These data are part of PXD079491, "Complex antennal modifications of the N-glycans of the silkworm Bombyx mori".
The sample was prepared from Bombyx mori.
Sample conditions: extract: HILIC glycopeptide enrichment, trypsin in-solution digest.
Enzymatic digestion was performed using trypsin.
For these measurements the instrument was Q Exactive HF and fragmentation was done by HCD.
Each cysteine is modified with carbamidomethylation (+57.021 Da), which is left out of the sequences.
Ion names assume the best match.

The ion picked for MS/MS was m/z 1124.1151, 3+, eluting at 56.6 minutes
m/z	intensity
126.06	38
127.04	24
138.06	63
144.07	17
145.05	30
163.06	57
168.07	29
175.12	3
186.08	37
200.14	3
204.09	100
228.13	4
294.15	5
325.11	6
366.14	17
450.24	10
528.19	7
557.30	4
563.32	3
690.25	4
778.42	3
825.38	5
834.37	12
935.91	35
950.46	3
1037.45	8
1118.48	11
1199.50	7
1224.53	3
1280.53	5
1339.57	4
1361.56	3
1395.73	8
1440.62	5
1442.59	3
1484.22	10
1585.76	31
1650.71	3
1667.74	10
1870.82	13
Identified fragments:
y2 294.15
y4 450.24
y5 563.32
y7 778.42
y9 950.46
y11 1224.53
y12 1339.57
y13 1440.62
b2 228.13
a2 200.14
HexNAc fragment 138.06
HexNAc fragment 144.07
HexNAc-2H2O 168.07
HexNAc-H2O 186.08
HexNAc 204.09
HexHexNAc 366.14
Hex2HexNAc 528.19
Y0^2 834.37
Y1^2 935.91
Y2^2 1037.45
Y3^2 1118.48
Y4^2 1199.50
Y5^2 1280.53
Y0 1667.74
Y1 1870.82
Likeliest peptide: N(HexNAc2Hex8)LTDCNGDSQIGVM(ox)K (probable, 90%)
Modified residues: an N-glycan of composition HexNAc2Hex8 on N1 and oxidation on M14; Theoretical neutral mass: 3369.3104 Da; Error: +3.9 ppm; Protein's organism: Bombyx mori